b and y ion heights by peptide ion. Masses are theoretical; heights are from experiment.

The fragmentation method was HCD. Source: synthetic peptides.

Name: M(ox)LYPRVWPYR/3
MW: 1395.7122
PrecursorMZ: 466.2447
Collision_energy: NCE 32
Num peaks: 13
175.119 206 y1
218.121 32 y3++
261.127 63 b2
338.182 32 y2
424.190 48 b3
435.235 317 y3
438.746 32 y6++
487.272 999 y7++
568.804 951 y8++
621.314 79 y4
625.346 349 y9++
720.383 79 y5
962.492 32 b7

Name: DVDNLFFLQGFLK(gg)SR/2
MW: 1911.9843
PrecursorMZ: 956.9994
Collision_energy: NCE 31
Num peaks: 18
175.119 70 y1
215.103 140 b2
262.151 230 y2
330.130 100 b3
444.173 290 b4
504.289 130 y3
557.257 519 b5
617.373 140 y4
704.325 170 b6
764.441 120 y5
821.463 859 y6
851.393 90 b7
949.521 779 y7
964.477 50 b8
1062.605 829 y8
1209.674 999 y9
1356.742 859 y10
1469.826 90 y11

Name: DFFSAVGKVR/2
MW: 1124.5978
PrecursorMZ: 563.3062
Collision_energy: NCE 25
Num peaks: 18
175.119 100 y1
263.103 549 b2
274.187 60 y2
315.208 40 y6++
358.724 190 y7++
402.282 70 y3
410.171 250 b3
432.259 999 y8++
459.304 519 y4
497.203 110 b4
505.793 440 y9++
558.372 480 y5
568.240 120 b5
629.409 360 y6
667.309 60 b6
716.441 909 y7
863.510 539 y8
951.493 60 b9

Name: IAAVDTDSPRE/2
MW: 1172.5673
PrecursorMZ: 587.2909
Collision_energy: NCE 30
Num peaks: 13
185.128 649 b2
256.166 589 b3
355.234 60 b4
401.214 70 y3
459.712 20 y8++
488.246 300 y4
495.230 20 y9++
603.273 130 y5
704.321 330 y6
819.348 999 y7
918.416 380 y8
989.453 649 y9
1060.491 280 y10

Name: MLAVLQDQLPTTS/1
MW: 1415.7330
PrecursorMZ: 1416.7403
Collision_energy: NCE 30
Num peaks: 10
245.132 280 b2
316.169 999 b3
405.198 769 y4
415.237 859 b4
518.282 280 y5
528.321 649 b5
656.380 330 b6
771.407 589 b7
899.466 629 b8
1012.550 509 b9

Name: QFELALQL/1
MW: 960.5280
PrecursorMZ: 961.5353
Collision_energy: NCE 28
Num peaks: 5
260.160 999 y2
373.245 160 y3
589.298 440 b5
702.382 639 b6
830.441 599 b7

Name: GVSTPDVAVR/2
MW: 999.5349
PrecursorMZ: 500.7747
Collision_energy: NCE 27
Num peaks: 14
157.097 210 b2
175.119 50 y1
244.129 50 b3
274.187 10 y2
328.690 440 y6++
345.177 20 b4
345.224 40 y3
379.214 80 y7++
444.293 80 y4
559.320 50 y5
656.373 999 y6
757.420 110 y7
826.430 20 b9
844.452 490 y8